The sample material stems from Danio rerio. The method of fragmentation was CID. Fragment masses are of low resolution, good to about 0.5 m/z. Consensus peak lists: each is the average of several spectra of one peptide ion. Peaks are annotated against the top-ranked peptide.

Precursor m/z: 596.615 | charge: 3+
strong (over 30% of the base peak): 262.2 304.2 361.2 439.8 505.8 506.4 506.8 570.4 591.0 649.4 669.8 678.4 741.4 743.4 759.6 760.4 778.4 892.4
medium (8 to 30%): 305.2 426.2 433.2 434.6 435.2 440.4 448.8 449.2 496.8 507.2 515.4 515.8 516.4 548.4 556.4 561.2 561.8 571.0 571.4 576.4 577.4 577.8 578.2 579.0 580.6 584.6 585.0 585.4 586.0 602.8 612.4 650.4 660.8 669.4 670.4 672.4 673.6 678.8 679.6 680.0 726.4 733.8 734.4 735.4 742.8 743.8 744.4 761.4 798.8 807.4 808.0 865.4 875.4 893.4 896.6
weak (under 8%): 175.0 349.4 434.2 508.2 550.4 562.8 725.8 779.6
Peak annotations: 304.2: y2, 349.4: b3-H2O, 433.2: y3, 434.2: y3 isotope, 439.8: b8-H2O++, 448.8: b8++, 505.8: b9++, 515.4: y8++, 548.4: y4, 570.4: b10++, 591.0: prec-H2O+++, 649.4: y5, 672.4: b6, 673.6: b6 isotope, 678.4: b12++, 742.8: b13++, 778.4: y6, 779.6: y6 isotope, 807.4: b14++ or y14-H2O++, 892.4: y7, 893.4: y7 isotope, 896.6: b8
Top hit: RPLAYASHNETDEER
Confidence in the match: 99%
Formula: C74H114N24O28 | Calculated monoisotopic mass: 1786.8234 Da